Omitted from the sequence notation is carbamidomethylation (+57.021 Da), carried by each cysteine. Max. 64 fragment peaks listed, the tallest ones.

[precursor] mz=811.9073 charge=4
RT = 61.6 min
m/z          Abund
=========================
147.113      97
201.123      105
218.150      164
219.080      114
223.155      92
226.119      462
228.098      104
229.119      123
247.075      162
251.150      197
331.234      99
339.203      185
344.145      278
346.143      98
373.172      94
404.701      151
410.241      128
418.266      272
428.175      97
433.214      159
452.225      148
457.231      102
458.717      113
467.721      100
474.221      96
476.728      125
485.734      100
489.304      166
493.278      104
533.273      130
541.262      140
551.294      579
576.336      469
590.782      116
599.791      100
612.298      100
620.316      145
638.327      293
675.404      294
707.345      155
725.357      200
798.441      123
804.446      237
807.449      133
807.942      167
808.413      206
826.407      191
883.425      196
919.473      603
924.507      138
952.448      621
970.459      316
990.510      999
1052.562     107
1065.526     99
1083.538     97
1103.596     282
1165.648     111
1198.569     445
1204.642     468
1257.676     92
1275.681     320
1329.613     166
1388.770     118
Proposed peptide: HLSNVSSTGSIDMVDSPQLATLADEVSASLAK selected as M+1
How sure: strong
Modifications: none
Elemental formula: C136H227N37O52S
Monoisotopic mass: 3242.5977 Da
Bond coverage: 26 of 31
Protein's organism: Homo sapiens
Neutral mass: 3243.600 Da (M+1 peak)
Order not shown by the fragments: H1-L2, S3-N4, V14-S16, P17-Q18
Fragment ions: y10 (990.51), b10-H2O (952.45), y9 (919.47), b5 (551.29), y6 (576.34), y12 (1204.64), internal-PQ (226.12), b12 (1198.57), y13 (1275.68), b10 (970.46), y7 (675.40), b6 (638.33), y11 (1103.60), internal-DEV (344.15), y4 (418.27), y8 (804.45), b7 (725.36), b2 (251.15), b9 (883.43), b8 (826.41), internal-PQL (339.20), y5 (489.30), b13 (1329.61), y2 (218.15), internal-DM (247.08), b9-H2O²⁺ (433.21), b7-H2O (707.35), b8-H2O²⁺ (404.70), b4 (452.23), b6-H2O (620.32), y16²⁺ (807.45), internal-PQLA (410.24), b10-H2O²⁺ (476.73), y16-H2O²⁺ (798.44), internal-ID (229.12), y14 (1388.77), b12-H2O²⁺ (590.78), internal-DM-CO (219.08), y2-NH3 (201.12), b12²⁺ (599.79), b10²⁺ (485.73), b11-H2O (1065.53), y3 (331.23), internal-DMV (346.14), internal-DSPQ (428.18), b11 (1083.54), y1 (147.11), internal-GSID (373.17), y13-H2O (1257.68), a2 (223.16)

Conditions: The sample is from Homo sapiens. Protein digestion was performed with trypsin. Spectra were acquired by HCD fragmentation.